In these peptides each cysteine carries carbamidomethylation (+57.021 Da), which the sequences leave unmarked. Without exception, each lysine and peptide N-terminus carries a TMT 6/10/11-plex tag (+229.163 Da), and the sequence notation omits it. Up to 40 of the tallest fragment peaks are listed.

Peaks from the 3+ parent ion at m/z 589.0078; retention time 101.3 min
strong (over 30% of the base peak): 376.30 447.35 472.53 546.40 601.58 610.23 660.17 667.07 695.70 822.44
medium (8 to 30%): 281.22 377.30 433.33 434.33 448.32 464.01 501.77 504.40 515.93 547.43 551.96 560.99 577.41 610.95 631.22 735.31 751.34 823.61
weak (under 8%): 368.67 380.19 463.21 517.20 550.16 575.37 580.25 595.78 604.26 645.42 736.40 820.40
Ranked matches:
#1 M(ox)NIFAPNSVVAK, 0.99
Elemental formula: C74[13C]8H135N17[15N]2O21S | Error: +0.3 ppm | Bonds covered: 8 of 11 | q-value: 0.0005 | From protein: 60S ribosomal protein L18a (PAPYR_6973, A0ABQ8UL49) | Measured neutral mass: 1764.002 Da
Fragment assignments:
y1: 376.30
y2: 447.35
y3: 546.40
y4: 645.42
y7++: 472.53
b3: 604.26
b4: 751.34
b5: 822.44
b7++: 517.20
b8++: 560.99
b9++: 610.23
b10++: 660.17
b11++: 695.70
b8-H2O++: 551.96
b9-H2O++: 601.58
y2 M+1: 448.32
y3 M+1: 547.43
b5 M+1: 823.61

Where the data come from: Sample organism: Paratrimastix pyriformis. The sample: material: cells; tmt channels: differential centrifugation subcellular fractions (LOPIT). Digestion protease: trypsin. The peptide ions were fragmented by CID; the mass spectrometer was Orbitrap Fusion. Low-resolution MS/MS; allow 0.5 m/z on fragment masses.